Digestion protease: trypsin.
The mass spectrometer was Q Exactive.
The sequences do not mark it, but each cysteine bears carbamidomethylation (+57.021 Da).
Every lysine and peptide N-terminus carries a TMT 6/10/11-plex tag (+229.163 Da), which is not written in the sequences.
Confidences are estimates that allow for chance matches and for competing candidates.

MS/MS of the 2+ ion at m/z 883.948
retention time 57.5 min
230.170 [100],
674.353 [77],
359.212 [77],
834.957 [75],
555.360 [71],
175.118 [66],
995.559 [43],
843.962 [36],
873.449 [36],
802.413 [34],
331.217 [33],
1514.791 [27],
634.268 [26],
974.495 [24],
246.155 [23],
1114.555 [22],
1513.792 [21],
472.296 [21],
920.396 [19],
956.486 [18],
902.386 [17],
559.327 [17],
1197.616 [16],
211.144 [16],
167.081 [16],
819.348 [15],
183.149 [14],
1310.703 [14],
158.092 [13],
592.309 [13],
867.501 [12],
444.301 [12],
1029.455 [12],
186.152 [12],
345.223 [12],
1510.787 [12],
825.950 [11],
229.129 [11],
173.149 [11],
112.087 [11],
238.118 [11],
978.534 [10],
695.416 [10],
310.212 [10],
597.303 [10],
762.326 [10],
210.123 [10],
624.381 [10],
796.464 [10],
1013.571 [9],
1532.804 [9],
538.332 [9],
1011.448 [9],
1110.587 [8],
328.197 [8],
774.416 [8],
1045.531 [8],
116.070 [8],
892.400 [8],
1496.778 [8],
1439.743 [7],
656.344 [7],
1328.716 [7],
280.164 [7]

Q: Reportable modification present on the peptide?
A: Yes, this peptide has phosphorylation on S9.

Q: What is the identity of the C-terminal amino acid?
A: Arginine, written R.

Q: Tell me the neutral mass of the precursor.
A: Multiplying (m/z − 1.00728) by 2 gives a neutral mass of 1765.881 Da.

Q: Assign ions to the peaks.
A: {"y1+ +R": 175.118, "y2+ +A": 246.155, "y3+ +V": 345.223, "y5+ +PI": 555.360, "b1+ +E": 359.212, "b2+ +L": 472.296, "b3+ +S": 559.327, "b4+ +D": 674.353, "b5+ +Q": 802.413, "b6+ +A": 873.449, "b7+ +T": 974.495, "b8+ +A": 1045.531, "y1-NH3+": 158.092, "y2-NH3+": 229.129, "y3-NH3+": 328.197, "y5-NH3+": 538.332, "y6-H3PO4+": 624.381, "y7-H3PO4+": 695.416, "y8-H3PO4+": 796.464, "y9-H3PO4+": 867.501, "y10-H3PO4+": 995.559, "y11-H3PO4+": 1110.587, "y12-H3PO4+": 1197.616, "y13-H3PO4+": 1310.703, "b4-H2O+": 656.344, "b7-H2O+": 956.486, "b9-H3PO4+": 1114.555, "a1+": 331.217, "a2+": 444.301, "a5+": 774.416, "precursor-H3PO4++": 834.957, "PI-CO internal": 183.149, "PI internal": 211.144, "PIV internal": 310.212, "R-NH3 immonium": 112.087, "intact tag": 230.170}

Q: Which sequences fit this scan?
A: ELSDQATAS(+79.97)PIVAR
How sure: 99%
Next best: none

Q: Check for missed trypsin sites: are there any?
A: Zero.